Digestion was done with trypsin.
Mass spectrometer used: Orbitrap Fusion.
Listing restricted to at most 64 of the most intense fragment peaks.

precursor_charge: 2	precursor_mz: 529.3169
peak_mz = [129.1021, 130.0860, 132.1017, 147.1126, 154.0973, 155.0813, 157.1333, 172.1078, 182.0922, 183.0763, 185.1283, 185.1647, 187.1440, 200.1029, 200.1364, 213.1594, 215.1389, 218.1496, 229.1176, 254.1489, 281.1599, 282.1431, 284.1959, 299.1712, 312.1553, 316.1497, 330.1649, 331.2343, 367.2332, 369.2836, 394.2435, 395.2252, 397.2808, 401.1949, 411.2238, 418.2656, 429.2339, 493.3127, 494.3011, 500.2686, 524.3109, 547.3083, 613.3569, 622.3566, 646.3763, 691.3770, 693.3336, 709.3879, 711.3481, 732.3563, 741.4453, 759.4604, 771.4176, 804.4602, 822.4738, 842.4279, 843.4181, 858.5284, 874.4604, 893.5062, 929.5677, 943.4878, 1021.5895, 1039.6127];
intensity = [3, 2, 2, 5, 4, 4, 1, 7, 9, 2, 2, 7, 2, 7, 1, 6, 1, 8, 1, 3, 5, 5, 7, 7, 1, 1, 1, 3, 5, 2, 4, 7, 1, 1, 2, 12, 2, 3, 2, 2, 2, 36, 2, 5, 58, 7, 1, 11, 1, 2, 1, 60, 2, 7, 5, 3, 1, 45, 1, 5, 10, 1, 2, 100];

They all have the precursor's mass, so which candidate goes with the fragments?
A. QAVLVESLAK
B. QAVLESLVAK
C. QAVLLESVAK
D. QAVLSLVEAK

Option A. Match counts for b and y ions: 11 for A, 8 for B, 8 for C and 8 for D.

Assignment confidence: high
Identified fragments: 129.10 = y1-H2O+, 130.09 = y1-NH3+, 147.11 = y1+, 157.13 = int(LA-CO), 172.11 = a2+, 182.09 = b2-H2O+, 183.08 = b2-NH3+, 185.13 = int(LA), 185.16 = int(VL-CO), 200.10 = b2+, 213.16 = int(VL), 218.15 = y2+, 229.12 = int(VE), 281.16 = b3-H2O+, 282.14 = b3-NH3+, 284.20 = int(AVL), 299.17 = b3+, 312.16 = int(ESL-H2O), 316.15 = int(VES), 330.16 = int(ESL), 331.23 = y3+, 394.24 = b4-H2O+, 395.23 = b4-NH3+, 418.27 = y4+, 429.23 = int(LVES), 493.31 = b5-H2O+, 494.30 = b5-NH3+, 547.31 = y5+, 622.36 = b6-H2O+, 646.38 = y6+, 709.39 = b7-H2O+, 741.45 = y7-H2O+, 759.46 = y7+, 822.47 = b8-H2O+, 858.53 = y8+, 893.51 = b9-H2O+, 929.57 = y9+